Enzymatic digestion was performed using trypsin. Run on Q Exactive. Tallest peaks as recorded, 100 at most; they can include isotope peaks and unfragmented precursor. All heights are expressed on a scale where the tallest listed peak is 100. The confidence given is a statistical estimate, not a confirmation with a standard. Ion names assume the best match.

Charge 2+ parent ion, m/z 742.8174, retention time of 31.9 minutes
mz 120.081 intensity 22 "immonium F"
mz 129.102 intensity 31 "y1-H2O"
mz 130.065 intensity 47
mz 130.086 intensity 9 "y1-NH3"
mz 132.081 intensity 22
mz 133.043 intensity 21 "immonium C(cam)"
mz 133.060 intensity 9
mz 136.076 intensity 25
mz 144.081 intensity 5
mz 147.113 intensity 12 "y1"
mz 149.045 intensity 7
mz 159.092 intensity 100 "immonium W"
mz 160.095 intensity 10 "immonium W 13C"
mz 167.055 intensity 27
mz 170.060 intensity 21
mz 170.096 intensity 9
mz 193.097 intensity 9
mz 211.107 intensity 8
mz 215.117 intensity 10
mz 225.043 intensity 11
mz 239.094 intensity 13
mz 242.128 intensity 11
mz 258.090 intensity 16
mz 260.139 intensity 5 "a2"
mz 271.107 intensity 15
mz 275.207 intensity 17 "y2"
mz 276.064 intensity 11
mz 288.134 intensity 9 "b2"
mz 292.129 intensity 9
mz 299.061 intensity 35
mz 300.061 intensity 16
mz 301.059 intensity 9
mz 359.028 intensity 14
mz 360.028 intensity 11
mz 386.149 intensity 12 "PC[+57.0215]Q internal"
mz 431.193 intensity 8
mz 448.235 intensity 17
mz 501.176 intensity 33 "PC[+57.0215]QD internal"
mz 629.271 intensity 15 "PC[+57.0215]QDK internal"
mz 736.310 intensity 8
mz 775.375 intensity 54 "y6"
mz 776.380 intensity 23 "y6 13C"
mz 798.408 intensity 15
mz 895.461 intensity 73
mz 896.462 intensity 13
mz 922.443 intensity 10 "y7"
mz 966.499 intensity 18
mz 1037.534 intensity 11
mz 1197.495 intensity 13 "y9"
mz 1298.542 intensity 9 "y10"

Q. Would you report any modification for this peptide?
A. Yes, this peptide has carbamidomethylation on C4 and carbamidomethylation on C7.

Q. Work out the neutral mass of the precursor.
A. 1483.620 Da; that is (m/z − 1.00728) times 2.

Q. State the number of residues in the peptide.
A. A total of 11 residues.

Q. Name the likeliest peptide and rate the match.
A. WTDC[+57.0215]FPC[+57.0215]QDKK
Probability: 99%

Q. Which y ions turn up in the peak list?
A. y1, y2, y6, y7, y9 and y10.